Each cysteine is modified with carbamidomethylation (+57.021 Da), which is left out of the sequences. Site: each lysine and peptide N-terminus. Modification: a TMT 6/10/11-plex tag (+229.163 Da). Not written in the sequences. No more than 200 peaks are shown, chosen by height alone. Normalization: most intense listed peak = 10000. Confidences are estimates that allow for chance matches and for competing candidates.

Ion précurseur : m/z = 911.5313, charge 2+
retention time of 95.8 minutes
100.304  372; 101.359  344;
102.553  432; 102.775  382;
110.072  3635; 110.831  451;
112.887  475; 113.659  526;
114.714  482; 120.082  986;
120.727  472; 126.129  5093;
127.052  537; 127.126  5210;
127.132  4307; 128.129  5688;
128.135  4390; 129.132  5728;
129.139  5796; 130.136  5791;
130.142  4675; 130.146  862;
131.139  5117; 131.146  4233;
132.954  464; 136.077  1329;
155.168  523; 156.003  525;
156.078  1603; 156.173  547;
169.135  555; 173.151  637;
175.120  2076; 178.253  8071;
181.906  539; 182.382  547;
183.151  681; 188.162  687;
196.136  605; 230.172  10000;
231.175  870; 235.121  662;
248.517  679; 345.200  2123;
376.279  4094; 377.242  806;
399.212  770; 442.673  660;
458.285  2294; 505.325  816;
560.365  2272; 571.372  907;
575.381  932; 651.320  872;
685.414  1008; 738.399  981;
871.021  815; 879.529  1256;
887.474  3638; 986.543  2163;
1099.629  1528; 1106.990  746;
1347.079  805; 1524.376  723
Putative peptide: DLLNSDVIVM[+15.9949]TK
Reliability: high, 99%
Mods: oxidation on M10 | Elemental formula: C74[13C]8H142N16[15N]2O25S | Calculated mass: 1821.0323 Da | Precursor mass error: +8.6 ppm | Matched intensity: 70% | Backbone bonds with an ion: 8 of 11 | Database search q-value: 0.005 | Species: Desulfitobacterium hafniense | Measured neutral mass: 1821.048 Da | Cleavage: one end was not made by the enzyme
Annotation: tag ion at 230.172, reporter at 129.139, reporter at 130.136, reporter at 129.132, reporter at 128.129, reporter at 127.126, reporter at 131.139, reporter at 126.129, reporter at 130.142, reporter at 128.135, reporter at 127.132, reporter at 131.146, y1 at 376.279, b6 at 887.474, b2 at 458.285, y3-CH4SO at 560.365, b7 at 986.543, b1 at 345.200, b8 at 1099.629, p-CH4SO++ at 879.529, b4 at 685.414, b3 at 571.372, tag ion 13C at 231.175, reporter at 130.146

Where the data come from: The sample analysed here came from Desulfitobacterium hafniense DCB-2. Experimental condition: strain: DCB-2; material: cells; extract: OFF-Gel peptide fraction; fraction: 01. enzyme=trypsin. How were the spectra acquired? On Orbitrap Fusion Lumos, using HCD.